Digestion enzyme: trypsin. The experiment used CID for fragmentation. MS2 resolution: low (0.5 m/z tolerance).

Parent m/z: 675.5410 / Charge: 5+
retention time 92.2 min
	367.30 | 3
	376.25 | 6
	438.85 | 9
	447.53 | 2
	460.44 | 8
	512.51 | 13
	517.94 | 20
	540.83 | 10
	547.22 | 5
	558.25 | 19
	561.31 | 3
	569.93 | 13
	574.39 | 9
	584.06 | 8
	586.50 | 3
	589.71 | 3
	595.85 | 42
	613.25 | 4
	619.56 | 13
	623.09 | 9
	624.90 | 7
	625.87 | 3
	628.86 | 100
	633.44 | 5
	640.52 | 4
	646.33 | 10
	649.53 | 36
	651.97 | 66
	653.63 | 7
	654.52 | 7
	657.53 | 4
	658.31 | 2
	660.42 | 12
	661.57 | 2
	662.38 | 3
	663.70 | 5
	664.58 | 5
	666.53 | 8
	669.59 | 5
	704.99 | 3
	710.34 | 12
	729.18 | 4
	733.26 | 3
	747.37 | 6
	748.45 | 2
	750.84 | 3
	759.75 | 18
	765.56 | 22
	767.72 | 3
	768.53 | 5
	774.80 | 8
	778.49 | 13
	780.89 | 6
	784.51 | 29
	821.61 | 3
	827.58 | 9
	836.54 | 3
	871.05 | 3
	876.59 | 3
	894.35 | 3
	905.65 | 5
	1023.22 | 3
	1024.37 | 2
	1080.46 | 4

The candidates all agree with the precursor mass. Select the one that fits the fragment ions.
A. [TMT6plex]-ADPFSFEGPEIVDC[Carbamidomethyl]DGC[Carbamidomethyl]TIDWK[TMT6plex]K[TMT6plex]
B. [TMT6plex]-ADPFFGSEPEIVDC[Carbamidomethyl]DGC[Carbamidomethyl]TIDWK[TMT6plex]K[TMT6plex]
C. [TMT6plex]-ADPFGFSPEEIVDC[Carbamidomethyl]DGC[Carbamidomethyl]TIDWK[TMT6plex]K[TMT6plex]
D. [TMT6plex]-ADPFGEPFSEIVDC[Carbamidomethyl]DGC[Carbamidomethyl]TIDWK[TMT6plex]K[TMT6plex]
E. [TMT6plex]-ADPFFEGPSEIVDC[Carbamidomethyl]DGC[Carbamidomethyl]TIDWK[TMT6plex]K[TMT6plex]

Final answer: A, [TMT6plex]-ADPFSFEGPEIVDC[Carbamidomethyl]DGC[Carbamidomethyl]TIDWK[TMT6plex]K[TMT6plex]. Count the b and y ions that match: 21 for A, 15 for B, 13 for C, 13 for D and 13 for E.

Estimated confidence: 0.99
Fragment assignments:
mz,ion
376.25,y1
460.44,y3^2+
517.94,y4^2+
540.83,b8^2+
574.39,y5^2+
619.56,y11^3+
660.42,b4
661.57,b4 13C
710.34,b11^2+
747.37,b5
748.45,b5 13C
765.56,y15^3+
784.51,y16^3+
827.58,y17^3+
894.35,b6
1080.46,b8